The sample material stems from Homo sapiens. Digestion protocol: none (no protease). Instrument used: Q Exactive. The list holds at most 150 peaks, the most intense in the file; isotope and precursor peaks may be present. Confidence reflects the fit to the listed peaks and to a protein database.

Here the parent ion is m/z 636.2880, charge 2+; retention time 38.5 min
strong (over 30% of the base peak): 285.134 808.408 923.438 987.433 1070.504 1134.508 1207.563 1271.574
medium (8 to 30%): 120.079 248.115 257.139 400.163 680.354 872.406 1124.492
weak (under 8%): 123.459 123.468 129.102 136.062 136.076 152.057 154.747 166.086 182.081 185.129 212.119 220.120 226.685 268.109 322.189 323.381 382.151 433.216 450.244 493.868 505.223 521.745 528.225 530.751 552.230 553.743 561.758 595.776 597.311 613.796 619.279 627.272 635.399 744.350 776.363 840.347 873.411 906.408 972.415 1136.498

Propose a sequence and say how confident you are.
{"HFDQM(+15.99)FQRF": "very strong, 99%"}

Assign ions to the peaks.
m/z 120.08: imm. F
m/z 166.09: y1+
m/z 257.14: a2+
m/z 285.13: b2+
m/z 322.19: y2+
m/z 382.15: b3-H2O+
m/z 400.16: b3+
m/z 433.22: y3-NH3+
m/z 450.24: y3+
m/z 528.23: b4+
m/z 553.74: b8++
m/z 597.31: y4+
m/z 627.27: parent-H2O++
m/z 680.35: y5-CH4SO+
m/z 744.35: y5+
m/z 808.41: y6-CH4SO+
m/z 872.41: y6+
m/z 873.41: y6+ iso1
m/z 923.44: y7-CH4SO+
m/z 987.43: y7+
m/z 1070.50: y8-CH4SO+
m/z 1134.51: y8+

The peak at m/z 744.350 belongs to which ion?
The peak at m/z 744.350 belongs to y5+, i.e. the last 5 residues (MFQRF), charge 1+.

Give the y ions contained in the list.
y1, y2, y3, y4, y5, y6, y7 and y8.

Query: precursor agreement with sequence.
Since the calculated m/z is 636.2849, the error works out to +4.8 ppm.